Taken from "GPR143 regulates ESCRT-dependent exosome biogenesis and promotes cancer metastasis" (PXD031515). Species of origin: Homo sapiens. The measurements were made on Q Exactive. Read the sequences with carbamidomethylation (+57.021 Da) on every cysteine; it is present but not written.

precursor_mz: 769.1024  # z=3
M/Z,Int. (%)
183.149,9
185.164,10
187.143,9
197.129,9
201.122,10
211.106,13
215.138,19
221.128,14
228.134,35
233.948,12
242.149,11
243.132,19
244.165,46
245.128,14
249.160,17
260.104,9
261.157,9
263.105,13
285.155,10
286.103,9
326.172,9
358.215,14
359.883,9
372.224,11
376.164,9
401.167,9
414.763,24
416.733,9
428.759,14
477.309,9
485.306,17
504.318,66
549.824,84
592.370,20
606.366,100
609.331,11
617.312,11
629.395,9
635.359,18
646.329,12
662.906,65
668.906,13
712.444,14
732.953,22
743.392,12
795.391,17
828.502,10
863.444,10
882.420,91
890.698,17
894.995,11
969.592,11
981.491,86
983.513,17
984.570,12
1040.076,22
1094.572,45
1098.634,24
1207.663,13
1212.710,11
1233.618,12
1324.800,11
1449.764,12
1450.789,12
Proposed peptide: VQKLHHILEILVSCMPFIK [firm]
Modified residues: only the fixed ones; Precursor error: +0.1 ppm; Bonds covered: 12 of 18; Source protein: Protein zwilch homolog (ZWILCH, Q9H900); Protein positions: 464-482; Stretches of unproven order: V1-Q2, K3-H5, P16-K19
Peaks accounted for: 211.106 [b2-NH3], 215.138 [LE-CO internal], 228.134 [b2], 243.132 [LE internal], 245.128 [PF internal], 261.157 [FI internal], 358.215 [PFI internal], 372.224 [b6++], 376.164 [MPF internal], 428.759 [b7++], 485.306 [b8++], 504.318 [y4], 549.824 [b9++], 606.366 [b5], 635.359 [y5], 662.906 [b11++], 712.444 [b12++], 795.391 [y6], 882.420 [y7], 969.592 [b8], 981.491 [y8], 1094.572 [y9], 1098.634 [b9], 1207.663 [y10], 1324.800 [b11], 1449.764 [y12], 1450.789 [y12 iso1]